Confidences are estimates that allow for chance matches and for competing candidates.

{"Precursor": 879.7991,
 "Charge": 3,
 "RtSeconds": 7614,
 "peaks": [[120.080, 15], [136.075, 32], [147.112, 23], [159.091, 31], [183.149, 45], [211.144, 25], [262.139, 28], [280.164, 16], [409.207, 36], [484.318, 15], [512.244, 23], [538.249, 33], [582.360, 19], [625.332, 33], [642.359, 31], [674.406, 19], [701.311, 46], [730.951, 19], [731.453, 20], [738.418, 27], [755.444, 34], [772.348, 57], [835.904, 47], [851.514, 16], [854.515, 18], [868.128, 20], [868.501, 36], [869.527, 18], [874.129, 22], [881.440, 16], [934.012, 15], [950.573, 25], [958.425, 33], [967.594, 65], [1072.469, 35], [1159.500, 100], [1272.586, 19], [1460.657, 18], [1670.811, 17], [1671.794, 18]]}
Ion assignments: 120.080 (Imm-F), 136.075 (Imm-Y), 147.112 (y1), 159.091 (Imm-W), 183.149 (int(PL-CO)), 211.144 (int(PL)), 262.139 (y2), 409.207 (y3), 512.244 (b5-NH3), 538.249 (y4), 625.332 (b6-NH3), 642.359 (b6), 701.311 (y5), 738.418 (b7-NH3), 755.444 (b7), 772.348 (y6), 835.904 (y14 2+), 874.129 (precursor-NH3 3+), 950.573 (b9-NH3), 958.425 (y7), 967.594 (b9), 1072.469 (y8), 1159.500 (y9), 1272.586 (y10), 1460.657 (y12), 1670.811 (y14)
Assignment: INGPFLIIVPLSTLSNWAYEFDK
Confidence in the match: near certain, 99%
Elemental formula: C127H189N27O34 | Calculated monoisotopic mass: 2636.3890 Da | Mass error: -5.1 ppm | Matched intensity: 77% | Bond coverage: 14 of 22 | Protein match: SWI/SNF-related matrix-associated actin-dependent regulator of chromatin subfamily A member 4 (SMARCA4, P51532) | Residues: 802-824

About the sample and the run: organism=Homo sapiens. Recorded for this sample: strain: Expi293F; material: purified recombinant PBAF complex bound to acetylated nucleosome; treatment: DSS cross-linking with ADP-BeF3. The digest was prepared with trypsin. Instrument = Q Exactive; fragmentation = HCD.